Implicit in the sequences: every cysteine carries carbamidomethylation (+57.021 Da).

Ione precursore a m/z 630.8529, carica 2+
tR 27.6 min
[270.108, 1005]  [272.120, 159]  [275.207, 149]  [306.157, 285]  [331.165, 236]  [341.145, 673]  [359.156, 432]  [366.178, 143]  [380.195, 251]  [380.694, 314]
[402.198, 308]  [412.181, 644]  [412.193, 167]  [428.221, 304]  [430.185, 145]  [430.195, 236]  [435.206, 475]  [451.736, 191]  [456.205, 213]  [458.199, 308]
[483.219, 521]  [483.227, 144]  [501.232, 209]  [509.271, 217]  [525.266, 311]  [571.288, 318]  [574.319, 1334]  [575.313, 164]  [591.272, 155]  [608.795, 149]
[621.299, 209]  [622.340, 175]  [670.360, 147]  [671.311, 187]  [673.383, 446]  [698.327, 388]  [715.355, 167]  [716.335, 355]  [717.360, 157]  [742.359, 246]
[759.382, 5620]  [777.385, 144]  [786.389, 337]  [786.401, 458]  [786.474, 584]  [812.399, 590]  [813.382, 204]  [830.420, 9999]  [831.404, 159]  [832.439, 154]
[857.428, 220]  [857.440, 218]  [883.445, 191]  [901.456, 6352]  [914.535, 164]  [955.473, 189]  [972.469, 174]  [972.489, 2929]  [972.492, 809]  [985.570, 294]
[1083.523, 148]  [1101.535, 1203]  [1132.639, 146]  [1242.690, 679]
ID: QFAQLVPSDKK (prob. 90%)
Modified residues: none
Molecular formula: C57H93N15O17
Intensity explained: 9%
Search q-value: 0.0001
Protein match: UDP-N-acetylmuramate--L-alanine ligase (murC, A0A3M7LDV2)
Residues: 207-217
Stretches of unproven order: P7-D9
Fragment matches:
y5: 574.32
y7: 786.47
y6: 673.38
b5-NH3: 571.29
b4-NH3: 458.20
y9: 985.57
parent-NH3++: 622.34
y8: 914.54
y2: 275.21
b6-NH3: 670.36
y10: 1132.64

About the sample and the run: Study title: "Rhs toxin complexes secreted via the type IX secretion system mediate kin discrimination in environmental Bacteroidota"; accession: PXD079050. organism=Chryseobacterium nematophagum. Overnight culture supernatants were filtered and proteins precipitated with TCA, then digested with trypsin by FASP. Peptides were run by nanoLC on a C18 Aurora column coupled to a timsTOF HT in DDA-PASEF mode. Experimental condition: material: culture supernatant (secreted proteins); time: overnight culture; extract: TCA precipitation. Protein cleavage by trypsin. Instrument of acquisition: timsTOF HT.